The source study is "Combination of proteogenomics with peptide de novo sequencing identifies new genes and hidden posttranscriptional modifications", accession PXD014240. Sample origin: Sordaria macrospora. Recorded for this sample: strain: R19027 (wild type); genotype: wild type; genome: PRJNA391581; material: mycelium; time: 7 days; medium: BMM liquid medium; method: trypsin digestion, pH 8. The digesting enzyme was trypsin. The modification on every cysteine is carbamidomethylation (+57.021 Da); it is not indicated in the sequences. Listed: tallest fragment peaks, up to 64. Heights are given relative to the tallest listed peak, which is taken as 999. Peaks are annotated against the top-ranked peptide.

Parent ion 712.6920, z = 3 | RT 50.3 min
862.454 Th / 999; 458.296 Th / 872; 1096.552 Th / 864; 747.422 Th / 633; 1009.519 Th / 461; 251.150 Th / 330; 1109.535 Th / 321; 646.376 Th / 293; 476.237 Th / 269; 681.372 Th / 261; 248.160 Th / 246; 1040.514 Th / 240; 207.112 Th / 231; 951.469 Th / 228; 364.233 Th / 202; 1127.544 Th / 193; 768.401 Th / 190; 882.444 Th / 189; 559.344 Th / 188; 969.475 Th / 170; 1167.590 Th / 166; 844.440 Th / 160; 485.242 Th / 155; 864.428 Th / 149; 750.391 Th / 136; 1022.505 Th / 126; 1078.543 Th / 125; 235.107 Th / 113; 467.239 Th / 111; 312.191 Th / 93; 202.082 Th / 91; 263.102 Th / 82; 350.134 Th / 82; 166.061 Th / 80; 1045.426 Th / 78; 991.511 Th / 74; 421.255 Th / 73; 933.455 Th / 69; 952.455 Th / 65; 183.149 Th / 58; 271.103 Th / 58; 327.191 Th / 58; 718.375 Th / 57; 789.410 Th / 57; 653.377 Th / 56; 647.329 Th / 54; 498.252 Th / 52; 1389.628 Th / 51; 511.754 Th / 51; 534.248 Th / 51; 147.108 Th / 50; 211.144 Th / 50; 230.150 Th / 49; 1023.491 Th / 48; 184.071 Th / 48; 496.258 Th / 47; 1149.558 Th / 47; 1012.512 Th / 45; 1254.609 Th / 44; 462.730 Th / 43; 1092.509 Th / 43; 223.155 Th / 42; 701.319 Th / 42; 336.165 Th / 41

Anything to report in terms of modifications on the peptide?
No modifications to list.

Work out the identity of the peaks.
862.454 y8; 458.296 y4; 1096.552 y10; 747.422 y7; 1009.519 y9; 251.150 b2; 1109.535 b11-H2O; 646.376 y6; 476.237 b9-H2O++; 681.372 b6; 248.160 y2; 1040.514 b10; 207.112 internal SF-CO; 951.469 b9-H2O; 364.233 b3; 1127.544 b11; 768.401 b7; 882.444 b8; 559.344 y5; 969.475 b9; 1167.590 y11; 844.440 y8-H2O; 485.242 b9++; 864.428 b8-H2O; 750.391 b7-H2O; 1022.505 b10-H2O; 1078.543 y10-H2O; 235.107 internal SF; 312.191 internal TPI; 202.082 internal SN; 263.102 internal FD; 350.134 internal SFD; 991.511 y9-H2O; 421.255 b4; 952.455 b9-NH3; 183.149 internal PI-CO; 653.377 a6; 1389.628 b13; 511.754 b10-H2O++; 211.144 internal PI; 230.150 y2-H2O; 1023.491 b10-NH3; 184.071 internal SN-H2O; 496.258 y9-H2O++; 1254.609 y12; 223.155 a2

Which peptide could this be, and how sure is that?
IHLGPYSNSASFDTSTPITK
Est. probability: 99%

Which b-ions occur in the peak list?
b2, b3, b4, b6, b7, b8, b9, b10, b11 and b13.

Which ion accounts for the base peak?
m/z 862.454 is identified as y8, representing the last 8 residues (DTSTPITK), charge 1+.

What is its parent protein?
2-dehydropantoate 2-reductase (SMACR_03469, A0A8S8ZUB4), residues 166 to 185.